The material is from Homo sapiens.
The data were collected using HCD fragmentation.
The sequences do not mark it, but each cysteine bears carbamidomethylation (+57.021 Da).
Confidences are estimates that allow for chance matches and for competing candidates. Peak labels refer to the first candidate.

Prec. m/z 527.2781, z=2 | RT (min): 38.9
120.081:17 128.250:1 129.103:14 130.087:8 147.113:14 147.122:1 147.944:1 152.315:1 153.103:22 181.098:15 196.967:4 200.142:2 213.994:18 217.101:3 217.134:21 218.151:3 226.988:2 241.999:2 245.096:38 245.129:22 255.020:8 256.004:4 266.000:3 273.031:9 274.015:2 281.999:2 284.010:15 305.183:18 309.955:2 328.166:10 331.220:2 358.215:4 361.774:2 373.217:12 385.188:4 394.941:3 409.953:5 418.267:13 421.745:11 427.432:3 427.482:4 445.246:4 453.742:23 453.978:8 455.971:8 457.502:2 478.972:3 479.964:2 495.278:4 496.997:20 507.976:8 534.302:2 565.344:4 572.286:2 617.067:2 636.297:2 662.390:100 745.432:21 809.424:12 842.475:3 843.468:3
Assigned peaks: y1 +K = 147.113, y2 +A = 218.151, y3 +S = 305.183, y4 +I = 418.267, y5 +F = 565.344, y6 +P = 662.390, y7 +M[Oxidation] = 809.424, y8^2+ +P = 453.742, b2 +FP = 245.129, y1-H2O = 129.103, y1-NH3 = 130.087, y2-H2O = 200.142, y7-CH4SO = 745.432, y8-CH4SO = 842.475, y8-CH4SO^2+ = 421.745, b3-CH4SO = 328.166, b5-CH4SO = 572.286, a2 = 217.134, precursor-CH4SO^2+ = 495.278, int. PM[Oxidation]-CO = 217.101, int. PM[Oxidation] = 245.096, int. PFI = 358.215, int. PFIS = 445.246, immonium F = 120.081
Ranking: {"FPM[Oxidation]PFISAK": "secure"}
Mass error: +4.9 ppm
Intensity explained: 64%
Bond coverage: 8 of 8
Stretches of unproven order: none